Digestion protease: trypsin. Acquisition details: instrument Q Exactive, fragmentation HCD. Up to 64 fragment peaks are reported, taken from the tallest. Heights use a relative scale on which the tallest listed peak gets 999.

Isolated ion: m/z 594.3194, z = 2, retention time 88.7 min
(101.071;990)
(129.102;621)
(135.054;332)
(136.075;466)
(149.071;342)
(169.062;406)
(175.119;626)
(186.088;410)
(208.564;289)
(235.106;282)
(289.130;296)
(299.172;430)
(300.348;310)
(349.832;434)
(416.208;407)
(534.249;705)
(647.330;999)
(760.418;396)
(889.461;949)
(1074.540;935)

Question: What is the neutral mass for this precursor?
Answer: With 1.00728 as the proton mass, (m/z − 1.00728) × 2 = 1186.624 Da.

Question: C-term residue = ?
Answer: Arginine [R].

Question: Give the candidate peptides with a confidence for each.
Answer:
* IGQEIIETER [0.99]

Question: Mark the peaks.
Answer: 647.330 = y5, 101.071 = Imm-Q, 889.461 = y7, 1074.540 = y9, 534.249 = y4, 175.119 = y1, 299.172 = b3, 186.088 = int. GQ, 760.418 = y6